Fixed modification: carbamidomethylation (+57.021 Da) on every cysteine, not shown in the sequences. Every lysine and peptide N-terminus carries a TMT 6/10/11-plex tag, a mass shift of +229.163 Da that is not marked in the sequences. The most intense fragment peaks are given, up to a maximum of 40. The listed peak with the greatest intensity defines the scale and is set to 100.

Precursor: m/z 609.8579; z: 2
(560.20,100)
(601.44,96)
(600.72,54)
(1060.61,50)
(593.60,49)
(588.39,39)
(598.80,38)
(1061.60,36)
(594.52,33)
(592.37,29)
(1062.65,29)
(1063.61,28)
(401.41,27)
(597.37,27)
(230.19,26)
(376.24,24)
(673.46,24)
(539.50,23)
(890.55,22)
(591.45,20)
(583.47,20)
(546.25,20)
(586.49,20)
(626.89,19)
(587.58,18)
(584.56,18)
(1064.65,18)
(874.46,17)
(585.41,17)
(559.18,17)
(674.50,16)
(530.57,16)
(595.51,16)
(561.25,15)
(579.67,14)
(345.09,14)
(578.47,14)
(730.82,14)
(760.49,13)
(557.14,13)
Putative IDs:
1) DNSPSLK 95%
Molecular formula: C47[13C]8H93N11[15N]2O17 | Bonds covered: 4 of 6 | Protein: C-Maf-inducing protein (CMIP, Q8IY22) | Observed mass: 1217.701 Da | Stretches of unproven order: P4-L6
Peak assignments:
376.24: y(1)
673.46: y(4)
760.49: y(5)
874.46: y(6)
345.09: b(1)
546.25: b(3)
600.72: prec-H2O 2+

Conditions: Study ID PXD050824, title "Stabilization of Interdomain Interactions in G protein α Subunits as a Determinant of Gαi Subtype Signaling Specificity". Sample: Homo sapiens. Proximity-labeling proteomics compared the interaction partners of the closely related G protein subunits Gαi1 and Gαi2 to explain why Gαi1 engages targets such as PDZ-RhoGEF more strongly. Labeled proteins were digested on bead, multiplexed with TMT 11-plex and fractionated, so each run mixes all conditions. Proteins were cut into peptides with trypsin. Instrument = Orbitrap Fusion; fragmentation = CID. Low-resolution MS/MS; allow 0.5 m/z on fragment masses.